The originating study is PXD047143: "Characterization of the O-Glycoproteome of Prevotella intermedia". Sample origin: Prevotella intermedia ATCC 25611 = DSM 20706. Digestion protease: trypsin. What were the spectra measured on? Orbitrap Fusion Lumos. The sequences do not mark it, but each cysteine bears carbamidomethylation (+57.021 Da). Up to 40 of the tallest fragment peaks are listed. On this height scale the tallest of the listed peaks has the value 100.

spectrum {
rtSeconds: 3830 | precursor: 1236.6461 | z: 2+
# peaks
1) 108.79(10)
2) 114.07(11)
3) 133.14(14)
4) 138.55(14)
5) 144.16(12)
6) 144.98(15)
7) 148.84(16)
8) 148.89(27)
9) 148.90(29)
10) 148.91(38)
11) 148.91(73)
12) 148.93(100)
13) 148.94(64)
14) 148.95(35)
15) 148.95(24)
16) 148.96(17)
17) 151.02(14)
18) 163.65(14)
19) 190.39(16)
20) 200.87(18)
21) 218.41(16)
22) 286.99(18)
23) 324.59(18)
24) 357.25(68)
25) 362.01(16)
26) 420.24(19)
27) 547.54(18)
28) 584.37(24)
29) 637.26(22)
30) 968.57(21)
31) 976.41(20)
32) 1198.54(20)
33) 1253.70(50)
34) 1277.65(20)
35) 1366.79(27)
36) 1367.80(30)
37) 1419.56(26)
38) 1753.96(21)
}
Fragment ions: {"y3 +PLK": 357.25, "y5 +NI": 584.37, "y9": 968.57, "y12 +GLD": 1253.70, "y13 +I": 1366.79, "b8-NH3": 976.41, "int PFDNY": 637.26, "y13 M+1": 1367.80}
Best candidate: LENPFDNYIIGLDEGVVNIPLK
Probability: 0.60
Other candidates: anything else, 0.40